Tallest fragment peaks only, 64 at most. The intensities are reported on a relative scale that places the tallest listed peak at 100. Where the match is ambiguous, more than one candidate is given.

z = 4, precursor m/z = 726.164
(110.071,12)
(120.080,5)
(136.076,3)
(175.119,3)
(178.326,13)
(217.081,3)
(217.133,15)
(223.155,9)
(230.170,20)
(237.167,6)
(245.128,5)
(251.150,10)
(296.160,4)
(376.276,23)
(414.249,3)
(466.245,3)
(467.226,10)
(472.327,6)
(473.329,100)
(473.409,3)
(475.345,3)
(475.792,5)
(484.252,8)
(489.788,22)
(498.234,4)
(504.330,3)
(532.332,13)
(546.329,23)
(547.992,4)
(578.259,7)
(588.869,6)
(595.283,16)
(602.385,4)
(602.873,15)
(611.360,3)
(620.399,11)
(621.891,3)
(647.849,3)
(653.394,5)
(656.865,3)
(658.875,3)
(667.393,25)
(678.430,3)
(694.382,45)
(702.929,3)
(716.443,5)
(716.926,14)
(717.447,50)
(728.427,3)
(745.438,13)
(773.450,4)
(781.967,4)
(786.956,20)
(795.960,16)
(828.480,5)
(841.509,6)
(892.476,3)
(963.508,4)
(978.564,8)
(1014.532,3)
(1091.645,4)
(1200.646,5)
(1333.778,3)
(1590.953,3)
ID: GQAGGK[TMT6plex]LHIIEVGTPPTGNQPFPK[TMT6plex] 99%
Chemical formula: C126[13C]8H215N33[15N]2O36; Matched intensity: 73%; Bonds covered: 13 of 23; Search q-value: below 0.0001; Source protein: Clathrin heavy chain 1 (CLTC, Q00610); Position in protein: 222-245; Protein's organism: Homo sapiens; Residues whose order the peaks leave open: G1-K6, P15-Q20
Interpreted peaks:
376.276  y1
473.329  y2
237.167  y2++
620.399  y3
717.447  y4
728.427  b6
841.509  b7
978.564  b8
489.788  b8++
1091.645  b9
546.329  b9++
602.873  b10++
1333.778  b11
667.393  b11++
716.926  b12++
745.438  b13++
795.960  b14++
602.385  y3-H2O
828.480  y5-NH3
647.849  y10-NH3++
658.875  b11-NH3++
786.956  b14-H2O++
217.133  internal PF-CO
223.155  internal LH-CO
245.128  internal PF
251.150  internal LH
296.160  internal TPP
467.226  internal PPTGN
498.234  internal PTGNQ
595.283  internal PPTGNQ
110.071  imm H
120.080  imm F
230.170  whole tag

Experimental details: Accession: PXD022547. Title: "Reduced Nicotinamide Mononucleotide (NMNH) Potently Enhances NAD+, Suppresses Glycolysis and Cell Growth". Species of origin: Homo sapiens. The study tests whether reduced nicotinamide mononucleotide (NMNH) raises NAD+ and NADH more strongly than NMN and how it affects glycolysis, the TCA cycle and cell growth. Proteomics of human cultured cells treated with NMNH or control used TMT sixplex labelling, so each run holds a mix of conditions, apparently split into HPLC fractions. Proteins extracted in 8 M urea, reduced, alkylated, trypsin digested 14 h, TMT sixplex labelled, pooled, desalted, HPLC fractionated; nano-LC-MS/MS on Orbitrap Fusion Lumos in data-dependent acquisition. Recorded for this sample: material: cultured cells. The enzyme used for digestion was trypsin. Instrument used: Orbitrap Fusion Lumos. Fragmentation used: HCD.